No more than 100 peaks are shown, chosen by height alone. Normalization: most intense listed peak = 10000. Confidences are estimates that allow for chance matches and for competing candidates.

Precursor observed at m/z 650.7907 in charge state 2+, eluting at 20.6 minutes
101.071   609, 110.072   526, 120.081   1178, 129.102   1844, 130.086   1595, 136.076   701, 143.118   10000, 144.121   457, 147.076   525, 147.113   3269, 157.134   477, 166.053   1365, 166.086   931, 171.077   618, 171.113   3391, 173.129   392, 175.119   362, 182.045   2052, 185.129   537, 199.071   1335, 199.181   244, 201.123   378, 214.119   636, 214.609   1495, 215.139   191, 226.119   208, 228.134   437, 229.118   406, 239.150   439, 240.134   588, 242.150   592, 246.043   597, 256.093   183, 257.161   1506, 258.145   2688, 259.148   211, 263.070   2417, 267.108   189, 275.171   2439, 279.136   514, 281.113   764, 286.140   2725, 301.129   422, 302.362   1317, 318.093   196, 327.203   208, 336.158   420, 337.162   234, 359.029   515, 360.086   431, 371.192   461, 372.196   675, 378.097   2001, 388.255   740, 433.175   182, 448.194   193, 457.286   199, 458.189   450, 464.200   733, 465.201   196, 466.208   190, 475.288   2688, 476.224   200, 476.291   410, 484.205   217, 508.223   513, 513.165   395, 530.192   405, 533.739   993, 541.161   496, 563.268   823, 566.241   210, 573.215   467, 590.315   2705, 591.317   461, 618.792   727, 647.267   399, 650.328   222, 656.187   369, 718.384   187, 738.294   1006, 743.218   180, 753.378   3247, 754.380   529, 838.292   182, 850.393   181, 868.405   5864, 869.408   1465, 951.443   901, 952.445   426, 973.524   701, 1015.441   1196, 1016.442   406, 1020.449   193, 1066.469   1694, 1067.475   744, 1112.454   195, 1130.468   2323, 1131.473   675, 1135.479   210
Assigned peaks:
- 147.113: y(1)
- 275.171: y(2)
- 388.255: y(3)
- 475.288: y(4)
- 590.315: y(5)
- 753.378: y(6)
- 868.405: y(7)
- 1015.441: y(8)
- 508.223: y(8)^2
- 1130.468: y(9)
- 171.113: b(2)
- 286.140: b(3)
- 433.175: b(4)
- 129.102: y(1)-H2O
- 130.086: y(1)-NH3
- 257.161: y(2)-H2O
- 850.393: y(7)-H2O
- 951.443: y(8)-CH4SO
- 476.224: y(8)-CH4SO^2
- 1066.469: y(9)-CH4SO
- 1112.454: y(9)-H2O
- 484.205: b(5)-CH4SO
- 530.192: b(5)-H2O
- 647.267: b(6)-CH4SO
- 143.118: a(2)
- 258.145: a(3)
- 618.792: precursor-CH4SO^2
- 173.129: internal-SI-CO
- 201.123: internal-SI
- 229.118: internal-LD
- 242.150: internal-IQ
- 263.070: internal-DM[+15.9949]
- 378.097: internal-DM[+15.9949]D
- 541.161: internal-DM[+15.9949]DY
- 101.071: Q immonium
- 136.076: Y immonium
- 144.121: a(2) iso1
- 259.148: a(3) iso1
- 476.291: y(4) iso1
- 591.317: y(5) iso1
- 754.380: y(6) iso1
- 869.408: y(7) iso1
- 952.445: y(8)-CH4SO iso1
- 1016.442: y(8) iso1
- 1067.475: y(9)-CH4SO iso1
- 1131.473: y(9) iso1
Call: GLDM[+15.9949]DYDSIQK - confident
Molecular formula: C54H85N13O22S; Calculated monoisotopic mass: 1299.5653 Da; Mass error: +1.2 ppm; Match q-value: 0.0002; Termini: one end was not made by the enzyme; Residues whose order the peaks leave open: G1-L2

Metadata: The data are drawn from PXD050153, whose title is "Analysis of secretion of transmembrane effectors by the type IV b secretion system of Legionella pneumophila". The sample originates from Legionella pneumophila. Proteins were subjected to digestion with trypsin. Instrument: Q Exactive; fragmentation: HCD.